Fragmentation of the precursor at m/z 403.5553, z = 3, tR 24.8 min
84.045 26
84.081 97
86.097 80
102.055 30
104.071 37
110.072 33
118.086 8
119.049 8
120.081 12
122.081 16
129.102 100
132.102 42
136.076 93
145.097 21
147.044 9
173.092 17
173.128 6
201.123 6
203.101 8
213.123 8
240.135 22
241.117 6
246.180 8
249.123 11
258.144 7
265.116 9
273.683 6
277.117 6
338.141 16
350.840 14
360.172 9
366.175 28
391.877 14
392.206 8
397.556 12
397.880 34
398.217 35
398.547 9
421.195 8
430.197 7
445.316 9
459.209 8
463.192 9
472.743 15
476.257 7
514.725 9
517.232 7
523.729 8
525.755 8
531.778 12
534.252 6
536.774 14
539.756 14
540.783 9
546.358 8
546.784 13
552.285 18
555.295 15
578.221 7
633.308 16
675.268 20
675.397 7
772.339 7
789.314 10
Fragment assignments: Imm-E-H2O = 84.05, Imm-K-NH3 = 84.08, Imm-E = 102.06, y1 = 118.09, Imm-F = 120.08, b2-H2O = 240.14, b2-NH3 = 241.12, y2 = 246.18, b2 = 258.14, y5++ = 273.68, precursor-H2O+++ = 397.56, precursor-NH3+++ = 397.88, precursor-NH3+++ 13C = 398.22, y4 = 445.32, y8++ = 476.26, b4-NH3 = 517.23, y9-H2O++ = 531.78, b4 = 534.25, y9++ = 540.78, y5 = 546.36, y6 = 675.40
Possible peptides:
1) KEFEETAKKV (prob. 99%)
Elemental formula: C54H89N13O18
Precursor error: -0.6 ppm
Matched intensity: 31%
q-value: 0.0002
Organism: Homo sapiens
Precursor neutral mass: 1207.644 Da

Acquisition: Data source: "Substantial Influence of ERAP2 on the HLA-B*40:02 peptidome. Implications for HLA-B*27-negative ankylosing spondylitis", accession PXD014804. organism=Homo sapiens. Sample conditions: strain: HMy2.C1R transfected with HLA-B*40:02; material: B lymphoblastoid cells; extract: HLA class I-bound peptides (W6/32 immunoaffinity, acid elution). No protease step here; the peptides were measured undigested. Fragmentation: HCD; instrument: Q Exactive.